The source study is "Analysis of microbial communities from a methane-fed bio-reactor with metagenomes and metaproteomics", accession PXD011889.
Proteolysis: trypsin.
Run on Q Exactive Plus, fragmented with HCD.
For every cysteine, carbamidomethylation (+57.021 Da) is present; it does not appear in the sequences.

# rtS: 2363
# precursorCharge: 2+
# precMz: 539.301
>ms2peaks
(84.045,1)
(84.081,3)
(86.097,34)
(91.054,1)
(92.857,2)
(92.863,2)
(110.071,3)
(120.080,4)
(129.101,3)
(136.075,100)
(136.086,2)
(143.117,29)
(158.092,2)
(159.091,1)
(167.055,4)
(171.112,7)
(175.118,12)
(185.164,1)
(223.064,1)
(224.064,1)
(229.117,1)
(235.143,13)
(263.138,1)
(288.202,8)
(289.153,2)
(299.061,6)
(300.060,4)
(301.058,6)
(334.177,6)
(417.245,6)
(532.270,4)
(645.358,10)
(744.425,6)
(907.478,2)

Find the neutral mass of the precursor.
1076.587 Da, which is the difference m/z − 1.00728 multiplied by 2.

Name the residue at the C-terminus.
Residue: arginine (R).

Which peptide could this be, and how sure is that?
GLYVIDEIR [99%]

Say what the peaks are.
136.075 imm(Y) | 86.097 imm(L/I) | 143.117 a2 | 235.143 YV-CO internal | 175.118 y1 | 645.358 y5 | 288.202 y2 | 171.112 b2 | 417.245 y3 | 334.177 b3 | 744.425 y6 | 532.270 y4 | 907.478 y7 | 158.092 y1-NH3 | 229.117 ID internal | 263.138 YV internal | 84.045 imm(E-H2O)

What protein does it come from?
Copper-binding protein (EHO51_18715, A0A3G8MDG1, Methylocystis rosea), residues 109 to 117 (other genes whose proteins hold it: 1).

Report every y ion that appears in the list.
y1, y2, y3, y4, y5, y6 and y7.

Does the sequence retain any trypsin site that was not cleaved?
It has none.